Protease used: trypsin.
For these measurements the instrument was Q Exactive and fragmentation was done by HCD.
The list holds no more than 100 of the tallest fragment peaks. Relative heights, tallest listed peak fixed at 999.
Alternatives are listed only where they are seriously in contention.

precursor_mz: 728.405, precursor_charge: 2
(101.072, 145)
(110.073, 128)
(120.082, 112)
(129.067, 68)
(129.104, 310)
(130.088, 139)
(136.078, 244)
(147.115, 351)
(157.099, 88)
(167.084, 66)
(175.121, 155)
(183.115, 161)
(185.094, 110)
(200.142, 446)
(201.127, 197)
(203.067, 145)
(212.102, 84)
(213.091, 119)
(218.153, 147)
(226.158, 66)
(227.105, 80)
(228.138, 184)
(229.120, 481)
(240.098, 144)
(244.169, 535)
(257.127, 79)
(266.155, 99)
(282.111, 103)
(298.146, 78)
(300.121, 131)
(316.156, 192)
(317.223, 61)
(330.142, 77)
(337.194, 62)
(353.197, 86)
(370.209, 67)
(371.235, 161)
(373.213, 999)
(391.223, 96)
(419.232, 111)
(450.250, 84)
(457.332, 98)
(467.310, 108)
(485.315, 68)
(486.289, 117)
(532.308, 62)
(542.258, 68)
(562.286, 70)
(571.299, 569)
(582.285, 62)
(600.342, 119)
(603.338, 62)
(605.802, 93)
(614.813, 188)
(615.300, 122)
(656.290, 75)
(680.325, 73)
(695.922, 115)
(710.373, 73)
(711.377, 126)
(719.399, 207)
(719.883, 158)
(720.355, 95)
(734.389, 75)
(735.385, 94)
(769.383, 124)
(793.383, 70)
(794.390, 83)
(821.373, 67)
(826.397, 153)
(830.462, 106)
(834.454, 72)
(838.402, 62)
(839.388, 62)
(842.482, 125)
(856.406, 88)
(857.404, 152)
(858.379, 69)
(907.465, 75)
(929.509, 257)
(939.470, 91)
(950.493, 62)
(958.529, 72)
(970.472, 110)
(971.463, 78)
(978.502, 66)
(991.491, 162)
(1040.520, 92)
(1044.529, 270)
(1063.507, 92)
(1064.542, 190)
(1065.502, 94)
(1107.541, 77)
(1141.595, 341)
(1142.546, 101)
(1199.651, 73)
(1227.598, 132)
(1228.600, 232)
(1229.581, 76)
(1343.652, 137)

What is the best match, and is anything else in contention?
QQLQQAEEALVAK (firm, 99%)

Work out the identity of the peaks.
101.072 a1, 129.104 y1-H2O, 130.088 y1-NH3, 147.115 y1, 200.142 y2-H2O, 201.127 y2-NH3, 218.153 y2, 240.098 b2-NH3, 257.127 b2, 317.223 y3, 370.209 b3, 600.342 y11^2, 719.399 precursor-H2O^2, 719.883 precursor-NH3^2, 826.397 b7, 830.462 y8, 958.529 y9, 1199.651 y11